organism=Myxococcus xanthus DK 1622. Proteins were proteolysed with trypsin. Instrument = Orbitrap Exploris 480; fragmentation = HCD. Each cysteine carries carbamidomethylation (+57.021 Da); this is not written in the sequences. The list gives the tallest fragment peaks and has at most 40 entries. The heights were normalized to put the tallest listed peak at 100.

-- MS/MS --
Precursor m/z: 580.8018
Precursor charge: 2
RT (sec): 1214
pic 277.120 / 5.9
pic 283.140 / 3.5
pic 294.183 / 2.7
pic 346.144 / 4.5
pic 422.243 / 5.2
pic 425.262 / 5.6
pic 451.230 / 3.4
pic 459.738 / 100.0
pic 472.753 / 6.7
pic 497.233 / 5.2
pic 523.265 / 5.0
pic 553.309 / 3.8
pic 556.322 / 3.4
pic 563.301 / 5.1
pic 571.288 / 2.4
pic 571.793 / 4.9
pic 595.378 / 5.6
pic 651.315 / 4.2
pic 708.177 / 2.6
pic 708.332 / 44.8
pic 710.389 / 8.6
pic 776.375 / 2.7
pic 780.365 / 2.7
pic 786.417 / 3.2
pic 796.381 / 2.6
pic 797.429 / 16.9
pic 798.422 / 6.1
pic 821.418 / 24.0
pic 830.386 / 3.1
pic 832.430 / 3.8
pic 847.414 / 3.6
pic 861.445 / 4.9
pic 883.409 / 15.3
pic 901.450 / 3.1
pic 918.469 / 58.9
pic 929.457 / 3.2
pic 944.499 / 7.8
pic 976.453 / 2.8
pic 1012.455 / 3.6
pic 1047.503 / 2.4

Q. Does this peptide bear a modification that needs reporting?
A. No, none to report.

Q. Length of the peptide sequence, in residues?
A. The peptide has 10 residues.

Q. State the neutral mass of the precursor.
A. In daltons, 1159.589, from (m/z − 1.00728) × 2.

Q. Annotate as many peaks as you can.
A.
y2 +FK	294.183
y3 +Q	422.243
y5 +ND	651.315
y6 +G	708.332
y7 +L	821.418
y8 +P	918.469
y8++	459.738
y9 +E	1047.503
y8-NH3	901.450
y8-NH3++	451.230
prec-H2O++	571.793
int(PLGND)	497.233

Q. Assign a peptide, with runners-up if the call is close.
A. LEPLGNDQFK
Conf.: high

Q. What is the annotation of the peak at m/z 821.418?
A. The signal at m/z 821.418 is annotated y7: the last 7 residues (LGNDQFK), charge 1+.

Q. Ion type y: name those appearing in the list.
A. y2, y3, y5, y6, y7, y8 and y9.

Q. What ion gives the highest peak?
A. Ion: y8++. m/z: 459.738. Corresponds to the last 8 residues (PLGNDQFK), charge 2+.